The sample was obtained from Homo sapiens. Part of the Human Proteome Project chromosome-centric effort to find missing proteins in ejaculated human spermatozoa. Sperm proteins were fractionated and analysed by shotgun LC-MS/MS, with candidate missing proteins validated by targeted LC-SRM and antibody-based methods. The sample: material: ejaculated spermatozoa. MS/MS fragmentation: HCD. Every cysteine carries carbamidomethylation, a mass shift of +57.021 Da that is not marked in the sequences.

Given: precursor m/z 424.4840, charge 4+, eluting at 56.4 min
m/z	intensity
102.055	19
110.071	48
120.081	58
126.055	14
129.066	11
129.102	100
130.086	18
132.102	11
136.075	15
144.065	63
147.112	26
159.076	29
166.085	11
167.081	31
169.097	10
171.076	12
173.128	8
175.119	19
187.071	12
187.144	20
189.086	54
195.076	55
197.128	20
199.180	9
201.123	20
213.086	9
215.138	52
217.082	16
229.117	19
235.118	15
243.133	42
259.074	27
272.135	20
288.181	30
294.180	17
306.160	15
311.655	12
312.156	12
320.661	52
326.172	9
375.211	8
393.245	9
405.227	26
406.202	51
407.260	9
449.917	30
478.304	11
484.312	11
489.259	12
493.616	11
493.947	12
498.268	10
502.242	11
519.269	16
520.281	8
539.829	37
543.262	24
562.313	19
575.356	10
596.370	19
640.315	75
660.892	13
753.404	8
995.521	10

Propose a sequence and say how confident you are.
DTIEIKELLPHSSGR
Confidence: firm, 99%
Competing matches: none found

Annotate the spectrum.
- y_1, 175.119
- y_4, 406.202
- y_5, 543.262
- y_5(2+), 272.135
- y_6, 640.315
- y_6(2+), 320.661
- y_7, 753.404
- y_9, 995.521
- y_9(2+), 498.268
- y_10(2+), 562.313
- y_10(3+), 375.211
- y_13(3+), 493.616
- b_2, 217.082
- y_6-H2O(2+), 311.655
- y_9-H2O(2+), 489.259
- b_3-H2O, 312.156
- a_2, 189.086
- IEIK internal, 484.312
- Imm-E, 102.055
- Imm-H, 110.071
- y_13(3+) 13C, 493.947

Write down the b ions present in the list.
b2.